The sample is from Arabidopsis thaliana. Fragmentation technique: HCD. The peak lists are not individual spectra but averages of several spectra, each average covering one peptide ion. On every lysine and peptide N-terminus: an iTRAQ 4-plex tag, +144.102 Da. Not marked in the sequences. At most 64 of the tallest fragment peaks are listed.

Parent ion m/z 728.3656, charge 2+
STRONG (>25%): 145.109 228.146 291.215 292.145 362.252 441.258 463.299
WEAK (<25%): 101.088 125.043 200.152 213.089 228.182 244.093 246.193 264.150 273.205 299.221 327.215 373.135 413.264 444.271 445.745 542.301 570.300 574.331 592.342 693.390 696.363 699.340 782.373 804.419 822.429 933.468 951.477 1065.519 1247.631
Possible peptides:
  M[+15.9949]VNEETETAK, 99%
Mods: oxidation on M1
Calculated mass: 1454.7166 Da
Bond coverage: 9 of 9
Protein's organism: Arabidopsis thaliana
Assigned peaks: 145.109 = cleaved tag, 244.093 = internal NE, 264.150 = a1, 273.205 = y1-H2O, 291.215 = y1, 292.145 = b1, 327.215 = b2-CH4SO, 362.252 = y2, 373.135 = internal NEE, 441.258 = b3-CH4SO, 463.299 = y3, 570.300 = b4-CH4SO, 574.331 = y4-H2O, 592.342 = y4, 693.390 = y5, 696.363 = precursor-CH4SO^2, 699.340 = b5-CH4SO, 804.419 = y6-H2O, 822.429 = y6, 933.468 = y7-H2O, 951.477 = y7, 1065.519 = y8